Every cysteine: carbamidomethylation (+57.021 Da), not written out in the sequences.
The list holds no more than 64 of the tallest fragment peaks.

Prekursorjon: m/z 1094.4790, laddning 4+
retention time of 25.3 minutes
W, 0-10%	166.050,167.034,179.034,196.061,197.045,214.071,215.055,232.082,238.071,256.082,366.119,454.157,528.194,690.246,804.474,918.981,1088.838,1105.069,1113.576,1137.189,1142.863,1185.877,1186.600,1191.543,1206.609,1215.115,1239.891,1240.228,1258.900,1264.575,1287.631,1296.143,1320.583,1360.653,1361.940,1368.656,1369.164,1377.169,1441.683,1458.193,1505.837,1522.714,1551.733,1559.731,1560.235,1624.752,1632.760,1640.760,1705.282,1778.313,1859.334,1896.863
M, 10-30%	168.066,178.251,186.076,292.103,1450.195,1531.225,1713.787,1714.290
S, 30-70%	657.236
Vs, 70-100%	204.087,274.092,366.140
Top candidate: none found
Measured neutral mass: 4373.887 Da

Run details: Sample: Homo sapiens. The sample: material: blood plasma IgG; clinical group: healthy control. Proteins were proteolysed with trypsin. Recorded with HCD fragmentation (instrument: Orbitrap Fusion Lumos).